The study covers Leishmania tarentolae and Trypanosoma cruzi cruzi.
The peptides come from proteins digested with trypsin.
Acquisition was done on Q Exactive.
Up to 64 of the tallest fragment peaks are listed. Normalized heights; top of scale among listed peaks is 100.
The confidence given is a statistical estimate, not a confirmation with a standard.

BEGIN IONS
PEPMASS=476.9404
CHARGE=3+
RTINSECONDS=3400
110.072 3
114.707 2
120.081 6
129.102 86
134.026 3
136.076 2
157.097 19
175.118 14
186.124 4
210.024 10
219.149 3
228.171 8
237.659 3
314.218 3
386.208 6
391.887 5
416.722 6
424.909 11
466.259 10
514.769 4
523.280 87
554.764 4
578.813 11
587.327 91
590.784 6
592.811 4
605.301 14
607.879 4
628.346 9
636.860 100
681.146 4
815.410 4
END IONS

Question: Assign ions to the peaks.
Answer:
| m/z | ion |
|---|---|
| 636.860 | y(11) 2+ |
| 587.327 | y(10) 2+ |
| 523.280 | y(9) 2+ |
| 129.102 | a(2) |
| 157.097 | b(2) |
| 605.301 | y(5) |
| 175.118 | y(1) |
| 578.813 | y(10)-NH3 2+ |
| 424.909 | y(11) 3+ |
| 466.259 | y(8) 2+ |
| 628.346 | y(11)-NH3 2+ |
| 228.171 | a(3) |
| 416.722 | y(7) 2+ |
| 120.081 | imm. F |
| 391.887 | y(10) 3+ |
| 514.769 | y(9)-NH3 2+ |
| 815.410 | y(7)-NH3 |

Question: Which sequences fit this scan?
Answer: GVVKNVARPFGER - 0.99